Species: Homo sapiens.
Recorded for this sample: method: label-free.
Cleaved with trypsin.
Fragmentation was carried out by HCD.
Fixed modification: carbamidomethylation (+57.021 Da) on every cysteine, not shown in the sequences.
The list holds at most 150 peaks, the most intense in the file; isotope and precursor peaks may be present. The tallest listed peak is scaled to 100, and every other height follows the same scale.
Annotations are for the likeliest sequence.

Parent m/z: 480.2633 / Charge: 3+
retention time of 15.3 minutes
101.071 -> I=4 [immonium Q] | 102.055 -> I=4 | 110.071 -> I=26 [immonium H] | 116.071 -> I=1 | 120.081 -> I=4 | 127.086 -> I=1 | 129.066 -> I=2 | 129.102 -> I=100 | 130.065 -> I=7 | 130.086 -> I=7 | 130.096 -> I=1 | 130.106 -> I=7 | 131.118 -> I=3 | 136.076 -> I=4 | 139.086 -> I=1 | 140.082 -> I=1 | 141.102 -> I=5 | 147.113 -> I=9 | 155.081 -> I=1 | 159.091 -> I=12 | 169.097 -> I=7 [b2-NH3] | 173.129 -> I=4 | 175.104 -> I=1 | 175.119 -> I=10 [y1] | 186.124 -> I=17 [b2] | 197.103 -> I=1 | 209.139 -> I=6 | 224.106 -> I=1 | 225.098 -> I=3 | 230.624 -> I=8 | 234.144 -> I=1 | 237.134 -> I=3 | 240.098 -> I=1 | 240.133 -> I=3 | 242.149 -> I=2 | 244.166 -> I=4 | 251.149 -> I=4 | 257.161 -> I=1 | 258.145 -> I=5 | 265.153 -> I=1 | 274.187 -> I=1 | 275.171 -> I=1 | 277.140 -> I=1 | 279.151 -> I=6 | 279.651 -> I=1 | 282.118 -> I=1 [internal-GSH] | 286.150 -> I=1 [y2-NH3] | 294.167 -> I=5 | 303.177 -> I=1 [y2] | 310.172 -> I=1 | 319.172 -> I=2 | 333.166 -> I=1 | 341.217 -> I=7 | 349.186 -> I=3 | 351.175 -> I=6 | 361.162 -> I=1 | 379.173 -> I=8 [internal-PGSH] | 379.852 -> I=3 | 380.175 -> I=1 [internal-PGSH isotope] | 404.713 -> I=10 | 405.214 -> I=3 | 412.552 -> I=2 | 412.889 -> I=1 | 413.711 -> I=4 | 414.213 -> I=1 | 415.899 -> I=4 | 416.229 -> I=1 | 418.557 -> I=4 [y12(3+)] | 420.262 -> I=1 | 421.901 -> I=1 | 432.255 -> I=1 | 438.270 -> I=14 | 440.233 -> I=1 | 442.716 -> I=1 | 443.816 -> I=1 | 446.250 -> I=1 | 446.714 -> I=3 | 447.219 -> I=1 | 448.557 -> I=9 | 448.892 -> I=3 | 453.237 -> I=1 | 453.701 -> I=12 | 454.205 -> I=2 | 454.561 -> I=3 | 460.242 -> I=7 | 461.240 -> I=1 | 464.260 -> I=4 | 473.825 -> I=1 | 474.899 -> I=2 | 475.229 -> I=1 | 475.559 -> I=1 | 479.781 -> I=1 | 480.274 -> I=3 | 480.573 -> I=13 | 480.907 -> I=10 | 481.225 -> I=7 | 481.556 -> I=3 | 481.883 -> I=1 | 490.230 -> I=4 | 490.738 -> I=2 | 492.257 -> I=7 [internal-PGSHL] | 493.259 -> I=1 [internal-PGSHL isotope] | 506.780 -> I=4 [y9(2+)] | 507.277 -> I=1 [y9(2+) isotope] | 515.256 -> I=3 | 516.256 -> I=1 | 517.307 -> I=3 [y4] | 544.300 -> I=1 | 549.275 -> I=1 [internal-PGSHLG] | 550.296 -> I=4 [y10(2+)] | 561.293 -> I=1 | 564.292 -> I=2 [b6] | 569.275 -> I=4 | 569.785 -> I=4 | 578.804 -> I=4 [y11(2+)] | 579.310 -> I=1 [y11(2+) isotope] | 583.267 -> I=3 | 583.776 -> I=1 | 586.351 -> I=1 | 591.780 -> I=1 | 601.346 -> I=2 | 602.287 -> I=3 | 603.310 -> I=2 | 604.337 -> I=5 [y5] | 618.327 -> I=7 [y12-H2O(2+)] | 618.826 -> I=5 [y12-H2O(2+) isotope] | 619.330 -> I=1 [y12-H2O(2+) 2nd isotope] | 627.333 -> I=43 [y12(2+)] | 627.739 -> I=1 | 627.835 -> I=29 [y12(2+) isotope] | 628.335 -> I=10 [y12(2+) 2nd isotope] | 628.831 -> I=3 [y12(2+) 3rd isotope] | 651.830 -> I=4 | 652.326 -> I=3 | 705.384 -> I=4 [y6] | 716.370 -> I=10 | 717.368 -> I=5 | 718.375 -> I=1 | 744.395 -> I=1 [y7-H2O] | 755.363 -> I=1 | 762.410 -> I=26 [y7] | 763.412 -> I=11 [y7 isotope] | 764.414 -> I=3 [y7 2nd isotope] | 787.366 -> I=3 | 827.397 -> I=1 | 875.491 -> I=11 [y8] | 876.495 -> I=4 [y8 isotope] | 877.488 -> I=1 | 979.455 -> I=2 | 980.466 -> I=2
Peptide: GKPGSHLGTSTLQR
ID confidence: firm, 99%
Intensity explained: 37%
Backbone bonds with an ion: 11 of 13
Protein: Zinc finger BED domain-containing protein 6 (ZBED6, P86452)
Measured neutral mass: 1437.768 Da